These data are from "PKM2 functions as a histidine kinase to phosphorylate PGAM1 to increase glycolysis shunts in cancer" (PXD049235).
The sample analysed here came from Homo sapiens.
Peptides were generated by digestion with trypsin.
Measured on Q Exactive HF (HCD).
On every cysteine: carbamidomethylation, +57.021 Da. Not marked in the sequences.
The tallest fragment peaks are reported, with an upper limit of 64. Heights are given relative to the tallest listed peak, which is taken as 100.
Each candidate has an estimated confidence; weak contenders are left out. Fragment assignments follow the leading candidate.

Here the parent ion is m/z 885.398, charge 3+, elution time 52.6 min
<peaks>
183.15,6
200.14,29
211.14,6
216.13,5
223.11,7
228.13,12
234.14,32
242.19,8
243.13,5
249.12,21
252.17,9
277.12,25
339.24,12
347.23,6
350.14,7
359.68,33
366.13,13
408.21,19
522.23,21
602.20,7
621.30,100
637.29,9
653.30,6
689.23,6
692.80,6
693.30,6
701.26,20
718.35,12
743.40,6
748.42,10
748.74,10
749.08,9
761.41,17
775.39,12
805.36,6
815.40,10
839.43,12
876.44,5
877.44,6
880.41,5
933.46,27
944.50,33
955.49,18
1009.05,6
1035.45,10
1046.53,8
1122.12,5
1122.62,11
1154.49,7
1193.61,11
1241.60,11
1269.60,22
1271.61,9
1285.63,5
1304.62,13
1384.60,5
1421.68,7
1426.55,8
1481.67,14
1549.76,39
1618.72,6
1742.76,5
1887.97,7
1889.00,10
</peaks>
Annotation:
m/z 216.13: y2-H2O
m/z 234.14: y2
m/z 347.23: y3
m/z 350.14: internal PDH
m/z 359.68: b6^2+
m/z 366.13: internal SYD
m/z 408.21: b7^2+
m/z 522.23: b4
m/z 621.30: b5
m/z 689.23: internal PFY[Phospho]SN
m/z 692.80: y11^2+
m/z 693.30: y11^2+ isotope
m/z 718.35: b6
m/z 815.40: b7
m/z 1035.45: y8
m/z 1241.60: a11
m/z 1269.60: b11
m/z 1384.60: y11
m/z 1481.67: b13
m/z 1618.72: b14
First choice: RSYDVPPPPMEPDHPFY[Phospho]SNISK with an M+1 precursor
Confidence: 85%
Runners-up: none found
Mods: phosphorylation on Y17
Formula: C117H170N29O38PS
Explained intensity: 40%
Backbone bonds with an ion: 9 of 21
Observed mass: 2653.172 Da (M+1 peak)
Stretches of unproven order: R1-D4, P8-E11, P12-D13, P15-N19, S21-K22